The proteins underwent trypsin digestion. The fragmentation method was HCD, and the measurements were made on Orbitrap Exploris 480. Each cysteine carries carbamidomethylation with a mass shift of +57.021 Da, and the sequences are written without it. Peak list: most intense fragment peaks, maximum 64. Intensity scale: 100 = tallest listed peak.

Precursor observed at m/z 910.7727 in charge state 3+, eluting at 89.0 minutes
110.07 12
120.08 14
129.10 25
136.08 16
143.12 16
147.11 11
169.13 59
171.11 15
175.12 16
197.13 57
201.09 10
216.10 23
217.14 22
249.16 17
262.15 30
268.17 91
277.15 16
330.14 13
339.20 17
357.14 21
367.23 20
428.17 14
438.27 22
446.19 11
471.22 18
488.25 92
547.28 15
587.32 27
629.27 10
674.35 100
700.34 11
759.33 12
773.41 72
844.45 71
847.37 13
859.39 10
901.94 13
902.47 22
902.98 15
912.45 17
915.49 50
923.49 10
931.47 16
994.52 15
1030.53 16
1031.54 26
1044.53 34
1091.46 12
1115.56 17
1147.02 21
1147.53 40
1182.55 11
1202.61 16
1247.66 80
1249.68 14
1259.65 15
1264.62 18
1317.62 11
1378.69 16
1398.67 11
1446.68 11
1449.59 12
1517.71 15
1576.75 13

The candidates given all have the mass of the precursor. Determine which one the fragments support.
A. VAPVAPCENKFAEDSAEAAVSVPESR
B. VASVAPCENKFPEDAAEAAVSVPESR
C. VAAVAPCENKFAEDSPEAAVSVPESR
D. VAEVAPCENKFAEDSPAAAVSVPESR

A (VAPVAPCENKFAEDSAEAAVSVPESR). Compare the matched b and y ions: 20 for A, 12 for B, 10 for C and 9 for D.

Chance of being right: 0.99
Fragment ions:
120.08: immonium F
143.12: a2
169.13: int. PV-CO
171.11: b2
175.12: y1
197.13: int. PV
201.09: int. AE
262.15: y2
268.17: b3
367.23: b4
438.27: b5
471.22: y4-NH3
488.25: y4
587.32: y5
629.27: int. PCENK
674.35: y6
773.41: y7
844.45: y8
915.49: y9
1044.53: y10
1115.56: y11
1147.02: y21++
1147.53: y21++ M+1
1182.55: y22++
1202.61: y12
1317.62: y13
1446.68: y14
1517.71: y15